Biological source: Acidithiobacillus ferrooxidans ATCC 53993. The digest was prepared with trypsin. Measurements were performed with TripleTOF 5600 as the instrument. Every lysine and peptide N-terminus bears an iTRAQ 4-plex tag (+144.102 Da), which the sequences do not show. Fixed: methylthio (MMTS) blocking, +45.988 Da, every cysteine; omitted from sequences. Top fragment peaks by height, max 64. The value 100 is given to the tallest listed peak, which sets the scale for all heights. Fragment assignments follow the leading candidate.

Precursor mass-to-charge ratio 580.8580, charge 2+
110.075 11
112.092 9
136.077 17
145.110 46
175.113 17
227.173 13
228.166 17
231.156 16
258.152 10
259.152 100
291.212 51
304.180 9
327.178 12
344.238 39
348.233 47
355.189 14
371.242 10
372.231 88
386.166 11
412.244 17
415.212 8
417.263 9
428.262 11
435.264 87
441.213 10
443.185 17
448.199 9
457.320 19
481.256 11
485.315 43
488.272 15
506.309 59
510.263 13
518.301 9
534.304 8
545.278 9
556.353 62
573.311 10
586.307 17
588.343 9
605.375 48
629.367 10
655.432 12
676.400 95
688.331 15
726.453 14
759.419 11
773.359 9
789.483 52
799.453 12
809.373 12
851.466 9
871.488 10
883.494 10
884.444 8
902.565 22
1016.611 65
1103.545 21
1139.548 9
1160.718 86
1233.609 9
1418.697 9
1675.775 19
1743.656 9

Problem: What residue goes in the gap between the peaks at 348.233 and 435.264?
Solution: The separation is 87.031, consistent with serine (S) at residue mass 87.032.

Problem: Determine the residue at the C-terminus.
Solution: That is lysine (K).

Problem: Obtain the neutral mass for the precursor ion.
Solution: 1159.701 Da; that is (m/z − 1.00728) times 2.

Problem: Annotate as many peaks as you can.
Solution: [(291.212, "y1"), (348.233, "y2"), (435.264, "y3"), (506.309, "y4"), (605.375, "y5"), (676.400, "y6"), (789.483, "y7"), (902.565, "y8"), (259.152, "b1"), (372.231, "b2"), (485.315, "b3"), (556.353, "b4"), (655.432, "b5"), (726.453, "b6"), (417.263, "y3-18"), (588.343, "y5-17"), (231.156, "a1"), (344.238, "a2"), (457.320, "a3"), (1160.718, "precursor"), (227.173, "int(II)")]

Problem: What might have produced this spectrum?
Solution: NIIAVASGK, 0.99

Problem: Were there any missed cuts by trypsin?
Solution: Zero missed sites.

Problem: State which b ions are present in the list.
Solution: b1, b2, b3, b4, b5 and b6.

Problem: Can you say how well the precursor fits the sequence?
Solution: We calculate m/z 580.8657, so the error is -13.3 ppm.

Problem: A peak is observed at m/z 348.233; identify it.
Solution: The ion at m/z 348.233 is y2, corresponding to the last 2 residues (GK), charge 1+.